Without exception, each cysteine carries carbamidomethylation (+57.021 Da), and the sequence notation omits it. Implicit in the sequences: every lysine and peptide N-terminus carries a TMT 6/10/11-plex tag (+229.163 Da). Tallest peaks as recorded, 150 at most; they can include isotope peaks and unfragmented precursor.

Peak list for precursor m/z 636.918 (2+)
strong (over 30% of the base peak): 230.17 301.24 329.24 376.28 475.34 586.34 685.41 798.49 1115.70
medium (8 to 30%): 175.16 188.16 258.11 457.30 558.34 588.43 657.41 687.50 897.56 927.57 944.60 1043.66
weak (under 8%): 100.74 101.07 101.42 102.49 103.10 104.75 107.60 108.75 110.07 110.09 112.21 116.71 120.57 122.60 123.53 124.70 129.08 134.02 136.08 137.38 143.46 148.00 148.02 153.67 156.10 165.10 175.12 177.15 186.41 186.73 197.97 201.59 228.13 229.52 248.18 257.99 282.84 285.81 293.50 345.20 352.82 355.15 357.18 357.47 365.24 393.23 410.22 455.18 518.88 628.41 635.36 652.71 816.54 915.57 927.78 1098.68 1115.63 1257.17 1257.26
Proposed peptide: VQEVLVK
Confidence in the match: near certain, 99%
Other possibilities: -
Formula: C53[13C]8H107N11[15N]2O15
Share of listed intensity explained: 66%
Bond coverage: 6 of 6
Measured neutral mass: 1271.821 Da
Residues the ladder does not order: none
Peak annotations: 101.07 -> Imm-Q; 230.17 -> cleaved tag; 258.11 -> QE internal; 301.24 -> a1; 329.24 -> b1; 357.18 -> QEV internal; 376.28 -> y1; 457.30 -> b2; 475.34 -> y2; 558.34 -> a3; 586.34 -> b3; 588.43 -> y3; 628.41 -> prec-NH3²⁺; 657.41 -> a4; 685.41 -> b4; 687.50 -> y4; 798.49 -> b5; 816.54 -> y5; 897.56 -> b6; 927.57 -> y6-NH3; 944.60 -> y6

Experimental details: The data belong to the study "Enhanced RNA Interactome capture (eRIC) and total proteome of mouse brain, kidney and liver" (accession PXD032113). Taxonomy: Mus musculus. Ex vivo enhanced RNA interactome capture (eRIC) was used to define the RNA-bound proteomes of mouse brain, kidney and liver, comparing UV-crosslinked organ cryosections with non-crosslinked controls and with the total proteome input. Experimental condition: strain: C57BL/6J; genotype: wild type. Enzyme: trypsin. What were the spectra measured on? Orbitrap Fusion Lumos.